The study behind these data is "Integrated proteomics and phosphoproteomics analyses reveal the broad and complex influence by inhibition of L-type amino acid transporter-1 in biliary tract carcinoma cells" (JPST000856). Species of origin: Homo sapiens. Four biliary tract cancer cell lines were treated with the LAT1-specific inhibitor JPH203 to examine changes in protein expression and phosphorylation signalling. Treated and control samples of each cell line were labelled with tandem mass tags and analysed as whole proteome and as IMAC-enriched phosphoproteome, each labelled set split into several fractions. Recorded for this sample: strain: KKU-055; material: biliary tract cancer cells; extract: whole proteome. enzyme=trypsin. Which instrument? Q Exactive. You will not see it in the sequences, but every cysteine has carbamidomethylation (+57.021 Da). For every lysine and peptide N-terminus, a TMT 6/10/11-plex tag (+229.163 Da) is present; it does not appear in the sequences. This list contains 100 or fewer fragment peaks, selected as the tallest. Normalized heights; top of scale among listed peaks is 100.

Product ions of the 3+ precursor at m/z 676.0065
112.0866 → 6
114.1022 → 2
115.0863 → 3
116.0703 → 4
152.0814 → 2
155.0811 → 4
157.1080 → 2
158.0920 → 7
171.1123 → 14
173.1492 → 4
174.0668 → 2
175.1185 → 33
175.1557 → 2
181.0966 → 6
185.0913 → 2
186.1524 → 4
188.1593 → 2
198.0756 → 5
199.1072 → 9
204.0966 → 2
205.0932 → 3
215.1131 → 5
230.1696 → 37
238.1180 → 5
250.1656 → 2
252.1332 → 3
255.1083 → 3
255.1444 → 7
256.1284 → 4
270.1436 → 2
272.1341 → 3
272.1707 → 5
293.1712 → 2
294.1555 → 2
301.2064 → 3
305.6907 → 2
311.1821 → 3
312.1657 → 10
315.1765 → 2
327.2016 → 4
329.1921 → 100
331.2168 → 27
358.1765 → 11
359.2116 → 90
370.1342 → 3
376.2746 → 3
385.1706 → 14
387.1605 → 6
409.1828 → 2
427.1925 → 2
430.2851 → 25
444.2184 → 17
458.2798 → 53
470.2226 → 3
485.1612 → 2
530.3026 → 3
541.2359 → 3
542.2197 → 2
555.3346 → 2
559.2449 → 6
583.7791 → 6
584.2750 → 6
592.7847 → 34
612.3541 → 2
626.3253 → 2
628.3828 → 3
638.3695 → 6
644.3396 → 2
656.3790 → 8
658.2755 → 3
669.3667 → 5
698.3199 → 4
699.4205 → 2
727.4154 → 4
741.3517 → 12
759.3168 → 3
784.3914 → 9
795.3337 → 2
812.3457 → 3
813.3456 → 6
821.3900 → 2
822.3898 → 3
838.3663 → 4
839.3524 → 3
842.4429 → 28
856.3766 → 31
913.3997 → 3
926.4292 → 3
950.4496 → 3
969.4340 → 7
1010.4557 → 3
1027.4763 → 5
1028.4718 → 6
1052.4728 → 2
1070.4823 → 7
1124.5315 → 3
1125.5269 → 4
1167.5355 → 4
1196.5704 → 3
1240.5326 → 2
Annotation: y1 (175.1185), y2 (272.1707), y3 (329.1921), y4 (444.2184), y5 (559.2449), y6^2+ (358.1765), y11^2+ (592.7847), b1 (359.2116), b2 (458.2798), b3 (555.3346), b4 (656.3790), b5 (727.4154), b6 (842.4429), y1-H2O (157.1080), y1-NH3 (158.0920), y2-NH3 (255.1444), y3-H2O (311.1821), y3-NH3 (312.1657), y4-NH3 (427.1925), y5-H2O (541.2359), y5-NH3 (542.2197), y6-NH3 (698.3199), y7-NH3 (813.3456), y9-NH3 (969.4340), y10-NH3 (1070.4823), y11-NH3 (1167.5355), y11-H2O^2+ (583.7791), y11-NH3^2+ (584.2750), b4-H2O (638.3695), a1 (331.2168), a2 (430.2851), a4 (628.3828), a5 (699.4205), internal-GP (155.0811), internal-PT-CO (171.1123), internal-PT-H2O (181.0966), internal-PT (199.1072), internal-PTG-H2O (238.1180), internal-PTA-H2O (252.1332), internal-PTG (256.1284), internal-PTA (270.1436), internal-DR (272.1341), internal-PTAD (385.1706), internal-DRD (387.1605), internal-PTGVD (470.2226), internal-PTGVDR (626.3253), immonium R-NH3 (112.0866), whole tag (230.1696)
Candidate peptides:
1. EVPTADPTGVDRDDGPR (confidence 0.99)
Monoisotopic mass: 2024.9966 Da
Error: +0.5 ppm
Share of listed intensity explained: 77%
Backbone bonds with an ion: 12 of 16
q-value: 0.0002
From protein: Protein LRATD2 (LRATD2, Q96KN1)
Precursor neutral mass: 2024.998 Da